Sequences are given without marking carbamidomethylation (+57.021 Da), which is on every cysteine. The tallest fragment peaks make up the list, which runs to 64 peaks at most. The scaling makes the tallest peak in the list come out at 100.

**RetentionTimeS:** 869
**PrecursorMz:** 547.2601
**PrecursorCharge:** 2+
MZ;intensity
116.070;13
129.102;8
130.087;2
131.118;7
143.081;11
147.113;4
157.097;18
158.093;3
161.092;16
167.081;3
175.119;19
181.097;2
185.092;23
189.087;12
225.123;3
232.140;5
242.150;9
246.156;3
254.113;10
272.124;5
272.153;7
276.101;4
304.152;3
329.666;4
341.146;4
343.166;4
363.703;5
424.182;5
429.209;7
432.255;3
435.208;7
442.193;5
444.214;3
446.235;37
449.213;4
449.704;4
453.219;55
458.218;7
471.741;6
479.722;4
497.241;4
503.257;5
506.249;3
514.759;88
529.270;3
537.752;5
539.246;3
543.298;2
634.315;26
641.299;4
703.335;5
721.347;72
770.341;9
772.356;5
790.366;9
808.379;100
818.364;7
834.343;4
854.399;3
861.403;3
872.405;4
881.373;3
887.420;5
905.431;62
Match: STPSSSTPSSR
Confidence: 99%
Theoretical neutral mass: 1092.5047 Da; Intensity explained: 63%; Cleavages seen: 6 of 10; Taxon: Homo sapiens; Observed mass: 1092.506 Da
Peak labels: 157.097 = internal-PS-CO, 158.093 = y(1)-NH3, 161.092 = a(2), 167.081 = internal-PS-H2O, 175.119 = y(1), 185.092 = internal-PS, 189.087 = b(2), 254.113 = internal-PSS-H2O, 272.124 = internal-PSS, 429.209 = y(4)-NH3, 442.193 = b(5)-H2O, 444.214 = y(9)-H2O^2, 446.235 = y(4), 453.219 = y(9)^2, 529.270 = y(5)-H2O, 634.315 = y(6), 703.335 = y(7)-H2O, 721.347 = y(7), 790.366 = y(8)-H2O, 808.379 = y(8), 887.420 = y(9)-H2O, 905.431 = y(9)

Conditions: The sample analysed here came from Homo sapiens. Digestion was done with trypsin. The experiment used HCD for fragmentation.